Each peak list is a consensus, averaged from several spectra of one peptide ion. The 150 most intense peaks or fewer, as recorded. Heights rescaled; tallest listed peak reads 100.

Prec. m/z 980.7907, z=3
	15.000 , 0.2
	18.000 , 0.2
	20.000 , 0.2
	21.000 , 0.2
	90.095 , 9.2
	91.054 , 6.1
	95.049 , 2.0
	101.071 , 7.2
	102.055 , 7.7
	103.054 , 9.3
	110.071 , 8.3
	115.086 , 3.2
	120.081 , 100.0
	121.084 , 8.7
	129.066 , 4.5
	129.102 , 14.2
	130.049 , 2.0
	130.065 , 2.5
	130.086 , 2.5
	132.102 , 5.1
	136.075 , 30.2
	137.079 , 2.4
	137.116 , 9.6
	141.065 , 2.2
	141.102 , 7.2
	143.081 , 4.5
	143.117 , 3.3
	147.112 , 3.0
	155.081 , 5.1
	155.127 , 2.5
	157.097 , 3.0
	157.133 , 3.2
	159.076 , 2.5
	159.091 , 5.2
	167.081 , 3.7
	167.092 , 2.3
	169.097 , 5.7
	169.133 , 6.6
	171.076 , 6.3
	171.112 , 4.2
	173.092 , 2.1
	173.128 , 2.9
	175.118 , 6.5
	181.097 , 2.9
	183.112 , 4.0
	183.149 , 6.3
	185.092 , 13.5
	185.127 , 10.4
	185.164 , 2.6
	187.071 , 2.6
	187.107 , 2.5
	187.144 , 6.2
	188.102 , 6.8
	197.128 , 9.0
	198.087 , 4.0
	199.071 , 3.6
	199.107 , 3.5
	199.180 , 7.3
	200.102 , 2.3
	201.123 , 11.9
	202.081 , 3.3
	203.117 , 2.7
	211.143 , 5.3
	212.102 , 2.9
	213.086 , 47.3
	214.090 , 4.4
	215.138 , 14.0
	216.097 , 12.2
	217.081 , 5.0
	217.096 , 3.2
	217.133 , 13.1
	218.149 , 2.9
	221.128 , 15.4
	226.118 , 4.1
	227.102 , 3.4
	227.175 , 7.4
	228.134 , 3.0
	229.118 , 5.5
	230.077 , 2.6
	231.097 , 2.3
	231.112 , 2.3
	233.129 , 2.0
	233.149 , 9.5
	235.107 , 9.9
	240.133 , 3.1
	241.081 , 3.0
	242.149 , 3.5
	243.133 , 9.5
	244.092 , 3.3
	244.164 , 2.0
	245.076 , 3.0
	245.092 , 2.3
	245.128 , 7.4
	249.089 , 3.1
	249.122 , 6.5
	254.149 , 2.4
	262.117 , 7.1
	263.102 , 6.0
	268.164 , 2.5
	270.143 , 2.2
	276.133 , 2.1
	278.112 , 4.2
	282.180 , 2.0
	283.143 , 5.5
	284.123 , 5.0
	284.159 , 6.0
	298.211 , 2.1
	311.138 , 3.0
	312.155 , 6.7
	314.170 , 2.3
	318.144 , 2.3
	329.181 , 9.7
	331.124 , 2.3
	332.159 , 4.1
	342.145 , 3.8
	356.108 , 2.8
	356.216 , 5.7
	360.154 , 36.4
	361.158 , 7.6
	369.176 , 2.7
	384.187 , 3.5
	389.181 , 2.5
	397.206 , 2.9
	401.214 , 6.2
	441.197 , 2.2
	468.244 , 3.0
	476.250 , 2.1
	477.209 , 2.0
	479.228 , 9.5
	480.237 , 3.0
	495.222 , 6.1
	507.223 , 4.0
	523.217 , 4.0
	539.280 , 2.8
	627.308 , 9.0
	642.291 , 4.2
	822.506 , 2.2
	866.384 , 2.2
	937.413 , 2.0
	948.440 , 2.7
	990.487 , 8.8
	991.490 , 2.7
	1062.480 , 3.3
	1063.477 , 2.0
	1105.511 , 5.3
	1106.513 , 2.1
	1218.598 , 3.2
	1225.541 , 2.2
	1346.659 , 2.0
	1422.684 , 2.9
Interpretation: FPDFYNSEIFREADKEEDITFNTL, low
Interpreted peaks:
m/z 102.055: immonium E
m/z 120.081: immonium F
m/z 121.084: immonium F isotope
m/z 132.102: y1
m/z 136.075: immonium Y
m/z 137.079: immonium Y isotope
m/z 215.138: y2-H2O
m/z 217.133: a2
m/z 233.149: y2
m/z 245.128: b2
m/z 329.181: y3-H2O
m/z 331.124: internal NSE
m/z 332.159: a3
m/z 342.145: b3-H2O
m/z 360.154: b3
m/z 361.158: b3 isotope
m/z 476.250: y4-H2O
m/z 479.228: a4
m/z 480.237: a4 isotope
m/z 507.223: b4
m/z 523.217: internal PDFY
m/z 866.384: b14++

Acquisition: The specimen is from Escherichia coli. Fragmentation mode: HCD.